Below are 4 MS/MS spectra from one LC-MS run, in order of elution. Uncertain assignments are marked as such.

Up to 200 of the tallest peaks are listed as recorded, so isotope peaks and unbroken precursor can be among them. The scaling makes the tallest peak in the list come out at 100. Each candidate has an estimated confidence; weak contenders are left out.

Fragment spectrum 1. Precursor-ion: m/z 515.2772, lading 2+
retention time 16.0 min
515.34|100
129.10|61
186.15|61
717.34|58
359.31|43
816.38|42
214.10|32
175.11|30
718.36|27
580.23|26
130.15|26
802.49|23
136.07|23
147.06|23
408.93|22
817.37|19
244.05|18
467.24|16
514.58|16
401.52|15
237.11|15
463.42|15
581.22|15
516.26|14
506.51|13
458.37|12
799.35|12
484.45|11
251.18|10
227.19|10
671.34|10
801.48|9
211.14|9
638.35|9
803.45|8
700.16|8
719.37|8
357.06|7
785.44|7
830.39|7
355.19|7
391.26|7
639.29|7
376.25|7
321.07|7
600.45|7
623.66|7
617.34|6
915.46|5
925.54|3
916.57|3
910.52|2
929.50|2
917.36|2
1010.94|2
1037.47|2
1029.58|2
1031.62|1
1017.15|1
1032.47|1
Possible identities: unidentified

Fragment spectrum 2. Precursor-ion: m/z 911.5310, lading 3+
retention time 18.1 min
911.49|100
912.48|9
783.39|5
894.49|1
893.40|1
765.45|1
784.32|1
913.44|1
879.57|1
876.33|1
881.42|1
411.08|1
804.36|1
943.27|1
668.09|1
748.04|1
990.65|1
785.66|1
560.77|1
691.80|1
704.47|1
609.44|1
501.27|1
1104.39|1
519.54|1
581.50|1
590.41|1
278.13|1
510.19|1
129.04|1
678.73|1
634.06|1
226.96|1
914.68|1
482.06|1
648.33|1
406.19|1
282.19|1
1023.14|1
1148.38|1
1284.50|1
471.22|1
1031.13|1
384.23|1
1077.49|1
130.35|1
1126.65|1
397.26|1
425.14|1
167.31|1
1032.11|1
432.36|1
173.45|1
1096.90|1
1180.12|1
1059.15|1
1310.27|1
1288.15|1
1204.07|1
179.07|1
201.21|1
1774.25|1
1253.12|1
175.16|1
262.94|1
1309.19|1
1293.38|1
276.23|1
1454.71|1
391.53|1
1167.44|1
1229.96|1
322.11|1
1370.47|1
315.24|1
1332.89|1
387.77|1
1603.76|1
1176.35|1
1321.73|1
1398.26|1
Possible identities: no reliable match

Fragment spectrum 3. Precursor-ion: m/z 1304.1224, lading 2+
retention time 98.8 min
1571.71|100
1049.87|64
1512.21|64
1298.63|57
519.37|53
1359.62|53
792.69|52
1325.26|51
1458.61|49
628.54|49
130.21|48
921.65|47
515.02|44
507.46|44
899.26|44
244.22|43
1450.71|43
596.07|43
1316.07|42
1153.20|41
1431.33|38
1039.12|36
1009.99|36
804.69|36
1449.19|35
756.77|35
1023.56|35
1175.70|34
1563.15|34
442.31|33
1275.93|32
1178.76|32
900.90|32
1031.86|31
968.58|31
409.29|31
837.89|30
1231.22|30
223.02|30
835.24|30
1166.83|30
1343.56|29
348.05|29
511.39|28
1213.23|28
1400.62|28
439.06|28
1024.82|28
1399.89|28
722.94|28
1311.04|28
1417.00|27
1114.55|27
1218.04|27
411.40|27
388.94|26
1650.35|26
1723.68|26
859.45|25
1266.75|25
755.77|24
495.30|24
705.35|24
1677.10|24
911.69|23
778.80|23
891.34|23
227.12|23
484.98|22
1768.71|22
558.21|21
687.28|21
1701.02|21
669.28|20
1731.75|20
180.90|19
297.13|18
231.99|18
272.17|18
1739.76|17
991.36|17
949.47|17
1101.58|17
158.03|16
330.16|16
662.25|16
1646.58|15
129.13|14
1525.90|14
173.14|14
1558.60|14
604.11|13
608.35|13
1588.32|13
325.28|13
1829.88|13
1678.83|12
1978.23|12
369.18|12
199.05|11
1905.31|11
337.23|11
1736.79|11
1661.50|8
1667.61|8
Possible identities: unassigned

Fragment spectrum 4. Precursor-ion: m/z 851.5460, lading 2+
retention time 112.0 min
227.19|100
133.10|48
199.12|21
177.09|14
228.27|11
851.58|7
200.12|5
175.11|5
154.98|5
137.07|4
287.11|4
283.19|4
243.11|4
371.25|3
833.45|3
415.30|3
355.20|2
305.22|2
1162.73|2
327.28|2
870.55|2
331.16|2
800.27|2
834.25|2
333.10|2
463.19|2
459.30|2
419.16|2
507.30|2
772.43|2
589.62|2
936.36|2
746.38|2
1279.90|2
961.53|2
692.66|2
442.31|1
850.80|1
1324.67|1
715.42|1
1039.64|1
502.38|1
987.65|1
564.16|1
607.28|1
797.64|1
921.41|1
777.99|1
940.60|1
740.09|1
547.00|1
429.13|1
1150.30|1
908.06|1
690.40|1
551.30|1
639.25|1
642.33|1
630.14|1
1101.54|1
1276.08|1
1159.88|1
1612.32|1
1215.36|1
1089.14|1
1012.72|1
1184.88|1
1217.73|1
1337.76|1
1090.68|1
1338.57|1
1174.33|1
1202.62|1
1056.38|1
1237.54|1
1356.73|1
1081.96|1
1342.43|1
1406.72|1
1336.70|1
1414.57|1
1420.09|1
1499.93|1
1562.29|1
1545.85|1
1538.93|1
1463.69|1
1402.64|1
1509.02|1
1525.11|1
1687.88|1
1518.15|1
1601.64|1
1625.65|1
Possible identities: no peptide assigned

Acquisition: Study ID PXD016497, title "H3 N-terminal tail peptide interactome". Species: Xenopus laevis. Sample details: material: egg extract; extract: biotinylated H3.3 N-terminal tail peptide pull-down, streptavidin beads. Protein cleavage by trypsin. For these measurements the instrument was Orbitrap Fusion and fragmentation was done by HCD. MS2 resolution: low (0.5 m/z tolerance).